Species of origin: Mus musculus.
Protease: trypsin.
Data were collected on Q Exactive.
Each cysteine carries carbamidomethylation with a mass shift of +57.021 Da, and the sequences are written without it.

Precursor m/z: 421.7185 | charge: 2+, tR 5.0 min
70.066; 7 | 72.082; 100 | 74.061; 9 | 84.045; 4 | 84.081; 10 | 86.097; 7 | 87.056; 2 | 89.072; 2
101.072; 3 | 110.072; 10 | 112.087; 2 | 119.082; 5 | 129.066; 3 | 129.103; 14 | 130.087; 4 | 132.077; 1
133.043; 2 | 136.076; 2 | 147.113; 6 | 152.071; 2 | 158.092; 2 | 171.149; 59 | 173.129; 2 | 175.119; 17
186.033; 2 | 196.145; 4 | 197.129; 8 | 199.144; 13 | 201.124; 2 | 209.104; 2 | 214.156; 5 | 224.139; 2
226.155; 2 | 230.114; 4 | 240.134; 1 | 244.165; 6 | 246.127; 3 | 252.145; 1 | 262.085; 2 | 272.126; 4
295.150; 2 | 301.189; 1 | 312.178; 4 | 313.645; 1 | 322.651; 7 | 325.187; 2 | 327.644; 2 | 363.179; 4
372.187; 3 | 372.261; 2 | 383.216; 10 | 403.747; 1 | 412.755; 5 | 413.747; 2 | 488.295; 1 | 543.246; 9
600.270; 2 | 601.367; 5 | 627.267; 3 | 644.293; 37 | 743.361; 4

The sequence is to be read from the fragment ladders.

With a charge of 2+, the precursor at m/z 421.7185 amounts to 841.422 Da as a neutral molecule.

y ladder (C-terminus first), start = water + proton (19.018):
y1 175.119: +156.101 = R
y2 312.178: +137.059 = H
y3 383.216: +71.038 = A
y4 543.246: +160.030 = C(+57.02)
y5 644.293: +101.047 = T
y6 743.361: +99.068 = V
What is left from the last y ion to MH+: 99.07 = V

It matches VVTCAHR, which is 841.423 Da by calculation.

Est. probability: 99%
What each peak is: y1 175.119 | y2 312.178 | y3 383.216 | y4 543.246 | y4 2+ 272.126 | y5 644.293 | y5 2+ 322.651 | y6 743.361 | y6 2+ 372.187 | b2 199.144 | y1-NH3 158.092 | y2-NH3 295.150 | y5-NH3 627.267 | y5-H2O 2+ 313.645 | y6-H2O 2+ 363.179 | a2 171.149 | int(VT-CO) 173.129 | int(VT) 201.124 | int(AH) 209.104 | int(TC) 262.085 | V immonium 72.082 | T immonium 74.061 | H immonium 110.072 | R-NH3 immonium 112.087 | C(cam) immonium 133.043